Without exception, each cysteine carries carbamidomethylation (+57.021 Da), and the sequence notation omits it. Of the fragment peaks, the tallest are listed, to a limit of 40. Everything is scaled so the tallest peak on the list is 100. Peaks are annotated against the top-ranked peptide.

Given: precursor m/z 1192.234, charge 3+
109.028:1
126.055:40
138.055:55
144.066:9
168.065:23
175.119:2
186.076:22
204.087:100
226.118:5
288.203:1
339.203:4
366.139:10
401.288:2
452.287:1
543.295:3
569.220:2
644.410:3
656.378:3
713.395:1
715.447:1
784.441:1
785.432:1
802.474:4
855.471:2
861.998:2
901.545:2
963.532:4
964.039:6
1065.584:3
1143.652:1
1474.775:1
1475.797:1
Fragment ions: [(175.119, "y1 +R"), (288.203, "y2 +L"), (401.288, "y3 +L"), (644.410, "y6 +GSV"), (715.447, "y7 +A"), (802.474, "y8 +S"), (901.545, "y9 +V"), (1143.652, "y12 +AGN"), (861.998, "y18 2+"), (543.295, "b5"), (656.378, "b6 +L"), (713.395, "b7 +G"), (784.441, "b8 +A"), (855.471, "b9 +A"), (138.055, "HexNAc fragment oxonium"), (144.066, "HexNAc fragment oxonium"), (168.065, "HexNAc-2H2O oxonium"), (186.076, "HexNAc-H2O oxonium"), (204.087, "HexNAc oxonium"), (366.139, "HexHexNAc oxonium"), (964.039, "Y0 2+"), (1065.584, "Y1 2+"), (226.118, "int PQ"), (339.203, "int PQI"), (452.287, "int PQIL")]
Shortlist:
* GFPQILGAAGNVSAGSVLLR plus an N-glycan near 1648 Da; its composition is open 90%

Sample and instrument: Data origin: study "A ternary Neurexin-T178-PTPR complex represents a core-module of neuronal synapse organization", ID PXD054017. Organisms in this study: Mus musculus and Rattus norvegicus. Peptides were generated by digestion with trypsin.